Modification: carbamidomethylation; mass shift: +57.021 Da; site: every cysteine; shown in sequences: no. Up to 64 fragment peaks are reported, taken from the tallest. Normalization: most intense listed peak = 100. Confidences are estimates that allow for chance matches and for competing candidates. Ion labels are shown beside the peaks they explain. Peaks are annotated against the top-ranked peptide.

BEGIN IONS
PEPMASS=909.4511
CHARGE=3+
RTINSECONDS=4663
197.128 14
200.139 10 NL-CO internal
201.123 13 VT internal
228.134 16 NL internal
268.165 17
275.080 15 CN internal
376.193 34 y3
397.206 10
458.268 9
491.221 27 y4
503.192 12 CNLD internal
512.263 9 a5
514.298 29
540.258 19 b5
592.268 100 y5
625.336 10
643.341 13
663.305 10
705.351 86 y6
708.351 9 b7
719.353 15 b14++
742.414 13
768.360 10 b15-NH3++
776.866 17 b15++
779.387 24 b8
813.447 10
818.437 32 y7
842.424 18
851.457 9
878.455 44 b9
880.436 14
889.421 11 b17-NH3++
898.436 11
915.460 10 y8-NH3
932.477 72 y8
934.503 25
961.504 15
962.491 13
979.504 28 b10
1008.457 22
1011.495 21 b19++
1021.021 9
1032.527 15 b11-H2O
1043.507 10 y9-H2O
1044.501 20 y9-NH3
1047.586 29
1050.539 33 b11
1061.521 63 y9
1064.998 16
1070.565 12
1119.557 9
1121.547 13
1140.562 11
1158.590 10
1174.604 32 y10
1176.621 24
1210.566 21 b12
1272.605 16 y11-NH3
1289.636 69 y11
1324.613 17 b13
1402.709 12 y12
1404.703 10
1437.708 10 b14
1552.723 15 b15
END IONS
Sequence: VAMTHPAAVTACNLDLENLITDSNR - 0.90
Molecular formula: C113H188N34O40S2
Precursor mass error: +5.5 ppm
Intensity explained: 70%
Bonds covered: 17 of 24
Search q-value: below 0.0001
Protein match: Coatomer subunit gamma (A0A7M7PXV6)
Species: Nasonia vitripennis

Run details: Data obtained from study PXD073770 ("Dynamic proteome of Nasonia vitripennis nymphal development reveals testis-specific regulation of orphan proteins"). Origin (species): Nasonia vitripennis. Protease: trypsin. The experiment used Q Exactive HF as its mass spectrometer.